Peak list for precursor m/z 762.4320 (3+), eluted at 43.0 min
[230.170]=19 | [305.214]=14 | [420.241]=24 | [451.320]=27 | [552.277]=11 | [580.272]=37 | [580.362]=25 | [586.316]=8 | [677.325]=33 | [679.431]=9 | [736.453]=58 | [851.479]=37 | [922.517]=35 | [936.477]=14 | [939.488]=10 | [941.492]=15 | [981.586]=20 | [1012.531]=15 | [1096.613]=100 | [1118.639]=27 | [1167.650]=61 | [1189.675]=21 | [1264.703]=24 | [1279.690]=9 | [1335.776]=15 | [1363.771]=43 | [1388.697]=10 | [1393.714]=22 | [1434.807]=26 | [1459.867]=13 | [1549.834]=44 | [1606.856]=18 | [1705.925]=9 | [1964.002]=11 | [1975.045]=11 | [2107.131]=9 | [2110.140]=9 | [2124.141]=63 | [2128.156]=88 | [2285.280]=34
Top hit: (tmtpro)-EK(tmtpro)DDAPVADGVEK(tmtpro), probability 99%
Modifications: a TMTpro tag on the N-terminus, a TMTpro tag on K2 and a TMTpro tag on K13 | Calculated monoisotopic mass: 2284.2732 Da | Precursor error: +0.4 ppm | Share of listed intensity explained: 60% | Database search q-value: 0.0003 | Protein match: Neuromodulin (Gap43, P07936) | Residues: 68-80 | Residues whose order the peaks leave open: E1-D3
Matched peaks:
[230.170]=19 unassigned | [305.214]=14 whole tag | [420.241]=24 unassigned | [451.320]=27 y1+ | [552.277]=11 unassigned | [580.272]=37 unassigned | [580.362]=25 y2+ | [586.316]=8 unassigned | [677.325]=33 unassigned | [679.431]=9 y3+ | [736.453]=58 y4+ | [851.479]=37 y5+ | [922.517]=35 y6+ | [936.477]=14 unassigned | [939.488]=10 unassigned | [941.492]=15 unassigned | [981.586]=20 b3+ | [1012.531]=15 unassigned | [1096.613]=100 b4+ | [1118.639]=27 y8+ | [1167.650]=61 b5+ | [1189.675]=21 y9+ | [1264.703]=24 b6+ | [1279.690]=9 unassigned | [1335.776]=15 a7+ | [1363.771]=43 b7+ | [1388.697]=10 unassigned | [1393.714]=22 unassigned | [1434.807]=26 b8+ | [1459.867]=13 unassigned | [1549.834]=44 b9+ | [1606.856]=18 b10+ | [1705.925]=9 b11+ | [1964.002]=11 unassigned | [1975.045]=11 unassigned | [2107.131]=9 unassigned | [2110.140]=9 unassigned | [2124.141]=63 unassigned | [2128.156]=88 unassigned | [2285.280]=34 prec+

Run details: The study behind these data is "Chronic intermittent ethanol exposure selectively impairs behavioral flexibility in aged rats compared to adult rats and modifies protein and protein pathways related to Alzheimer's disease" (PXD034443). Biological source: Rattus norvegicus. The sample: material: hippocampus; time: young adult (8 weeks old at start); tmt mix: ethanol gavage and water gavage rats; fraction: 19. Proteins were cut into peptides with trypsin. Instrument for these spectra: Q Exactive HF.